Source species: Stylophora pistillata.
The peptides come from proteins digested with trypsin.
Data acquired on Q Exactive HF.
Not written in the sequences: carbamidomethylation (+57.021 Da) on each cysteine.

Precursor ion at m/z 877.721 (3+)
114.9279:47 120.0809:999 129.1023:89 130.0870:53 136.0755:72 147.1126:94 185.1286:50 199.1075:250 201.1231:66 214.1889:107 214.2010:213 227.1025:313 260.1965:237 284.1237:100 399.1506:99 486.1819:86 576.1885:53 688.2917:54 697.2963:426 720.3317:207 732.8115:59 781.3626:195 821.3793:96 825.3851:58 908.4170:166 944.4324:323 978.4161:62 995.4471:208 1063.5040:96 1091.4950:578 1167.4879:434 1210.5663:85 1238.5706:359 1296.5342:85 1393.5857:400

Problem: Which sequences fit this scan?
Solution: IAALHCDYFFPEGDSSTGQCDLK
ID confidence: secure

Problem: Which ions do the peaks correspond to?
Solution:
m/z 120.0809: imm F
m/z 129.1023: y1-H2O
m/z 130.0870: y1-NH3
m/z 136.0755: imm Y
m/z 147.1126: y1
m/z 185.1286: b2
m/z 199.1075: internal PE-CO
m/z 227.1025: internal PE
m/z 260.1965: y2
m/z 284.1237: internal PEG
m/z 399.1506: internal PEGD
m/z 486.1819: internal PEGDS
m/z 576.1885: internal HCDY
m/z 688.2917: y13-H2O++
m/z 697.2963: y13++
m/z 720.3317: y6
m/z 781.3626: b7
m/z 821.3793: y7
m/z 908.4170: y8
m/z 944.4324: b8
m/z 978.4161: y9-NH3
m/z 995.4471: y9
m/z 1063.5040: a9
m/z 1091.4950: b9
m/z 1167.4879: y11
m/z 1210.5663: a10
m/z 1238.5706: b10
m/z 1296.5342: y12
m/z 1393.5857: y13

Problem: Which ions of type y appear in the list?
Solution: y1, y2, y6, y7, y8, y9, y11, y12 and y13.

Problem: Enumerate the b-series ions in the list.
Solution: b2, b7, b8, b9 and b10.